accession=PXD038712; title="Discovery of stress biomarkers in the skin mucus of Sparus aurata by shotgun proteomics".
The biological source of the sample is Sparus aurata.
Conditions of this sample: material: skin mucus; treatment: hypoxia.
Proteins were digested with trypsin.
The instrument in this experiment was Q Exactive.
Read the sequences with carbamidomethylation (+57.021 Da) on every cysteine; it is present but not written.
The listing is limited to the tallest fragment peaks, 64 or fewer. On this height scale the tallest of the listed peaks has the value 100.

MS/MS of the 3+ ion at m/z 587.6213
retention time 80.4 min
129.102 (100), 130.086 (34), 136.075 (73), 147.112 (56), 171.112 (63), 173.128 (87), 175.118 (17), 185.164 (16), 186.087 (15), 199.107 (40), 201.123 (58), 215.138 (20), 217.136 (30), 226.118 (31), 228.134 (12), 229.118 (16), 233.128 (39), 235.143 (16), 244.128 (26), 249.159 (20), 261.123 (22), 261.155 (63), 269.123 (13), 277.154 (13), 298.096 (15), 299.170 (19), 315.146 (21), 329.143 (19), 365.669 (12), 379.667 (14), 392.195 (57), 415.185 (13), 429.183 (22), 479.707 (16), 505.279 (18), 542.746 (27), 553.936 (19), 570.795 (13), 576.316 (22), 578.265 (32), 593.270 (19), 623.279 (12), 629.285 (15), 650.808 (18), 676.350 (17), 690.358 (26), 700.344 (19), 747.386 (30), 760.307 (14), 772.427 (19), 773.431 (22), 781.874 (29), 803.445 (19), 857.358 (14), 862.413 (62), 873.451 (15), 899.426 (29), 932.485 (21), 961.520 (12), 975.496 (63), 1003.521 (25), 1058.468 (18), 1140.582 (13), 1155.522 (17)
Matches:
#1 TPYVCHAELNAIMNK, probability 99%
Precursor mass error: +2.0 ppm | Matched intensity: 47% | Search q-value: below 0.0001 | Taxon: Sparus aurata | Order taken from the database: none
Fragment ions:
ion	m/z
y1-H2O	129.10
y1-NH3	130.09
immonium Y	136.08
y1	147.11
a2	171.11
b2	199.11
y2-NH3	244.13
y2	261.16
internal-LNA	299.17
b6++	379.67
y3	392.20
b7++	415.19
b8++	479.71
y4	505.28
y14+++	553.94
y10++	570.80
y5	576.32
b10++	593.27
y11++	650.81
y6	690.36
y12++	700.34
y13++	781.87
y7	803.45
y8	932.49
y9	1003.52
y10	1140.58